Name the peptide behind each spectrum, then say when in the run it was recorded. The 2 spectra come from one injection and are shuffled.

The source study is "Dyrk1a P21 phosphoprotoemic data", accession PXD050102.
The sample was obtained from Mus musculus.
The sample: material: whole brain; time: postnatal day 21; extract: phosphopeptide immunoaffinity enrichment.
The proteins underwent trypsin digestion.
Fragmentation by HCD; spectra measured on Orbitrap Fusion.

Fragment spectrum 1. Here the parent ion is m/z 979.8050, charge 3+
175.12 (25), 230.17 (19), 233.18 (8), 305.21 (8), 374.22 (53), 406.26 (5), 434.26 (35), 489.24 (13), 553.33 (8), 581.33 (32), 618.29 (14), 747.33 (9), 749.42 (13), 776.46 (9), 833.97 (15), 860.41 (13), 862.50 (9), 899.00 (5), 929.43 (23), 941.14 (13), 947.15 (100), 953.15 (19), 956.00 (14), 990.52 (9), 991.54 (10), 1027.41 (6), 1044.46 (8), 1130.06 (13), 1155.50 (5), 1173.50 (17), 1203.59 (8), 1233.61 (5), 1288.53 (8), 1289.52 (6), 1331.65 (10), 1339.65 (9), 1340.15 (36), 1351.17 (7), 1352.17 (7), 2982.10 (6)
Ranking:
* [TMTpro]-EFPALEQK[TMTpro]DEDS[Phospho]LEEDAQR: 99%
Identified fragments: parent-H3PO4+++ at 947.15 | y(3) at 374.22 | b(1) at 434.26 | b(2) at 581.33 | y(1) at 175.12 | y(8)-H3PO4 at 929.43 | y(10)-H3PO4 at 1173.50 | b(9)++ at 833.97 | y(5) at 618.29 | b(11)++ at 956.00 | b(4) at 749.42 | y(7) at 860.41 | y(17)-H3PO4++ at 1130.06 | y(4) at 489.24 | b(6) at 991.54 | b(5) at 862.50 | y(6) at 747.33 | b(8)++ at 776.46 | b(12)-H3PO4++ at 990.52 | y(18)-H3PO4++ at 1203.59 | y(9)-H3PO4 at 1044.46 | y(11)-H3PO4 at 1288.53 | a(2) at 553.33 | intact tag at 305.21 | y(8) at 1027.41 | b(16)-H3PO4++ at 1233.61 | a(1) at 406.26
RT: 93.0 min

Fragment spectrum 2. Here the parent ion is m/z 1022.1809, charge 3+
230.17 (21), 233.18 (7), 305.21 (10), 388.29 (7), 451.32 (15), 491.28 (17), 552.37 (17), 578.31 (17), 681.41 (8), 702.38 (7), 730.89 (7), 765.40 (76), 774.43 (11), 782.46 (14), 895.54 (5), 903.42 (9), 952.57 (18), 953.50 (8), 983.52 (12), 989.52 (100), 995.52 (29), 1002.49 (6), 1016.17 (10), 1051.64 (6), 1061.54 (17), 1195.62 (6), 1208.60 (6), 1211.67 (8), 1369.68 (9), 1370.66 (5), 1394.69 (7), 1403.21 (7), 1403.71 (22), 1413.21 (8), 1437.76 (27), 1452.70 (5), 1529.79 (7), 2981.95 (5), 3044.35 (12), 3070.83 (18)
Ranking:
* [TMTpro]-GESPVTADVSRGS[Phospho]PEC[Carbamidomethyl]VGLTETK[TMTpro]: 99%
Identified fragments: parent-H3PO4+++ at 989.52 | b(13)-H3PO4++ at 765.40 | y(10) at 1437.76 | y(6) at 952.57 | b(3) at 578.31 | b(2) at 491.28 | y(2) at 552.37 | b(8) at 1061.54 | y(1) at 451.32 | y(4) at 782.46 | b(5) at 774.43 | intact tag at 305.21 | parent-H2O+++ at 1016.17 | y(15)-H3PO4++ at 953.50 | y(3) at 681.41 | y(8) at 1211.67 | b(13)-H3PO4 at 1529.79 | b(12)++ at 730.89 | b(11)++ at 702.38 | y(7) at 1051.64 | y(15)++ at 1002.49 | y(5) at 895.54
RT: 76.3 min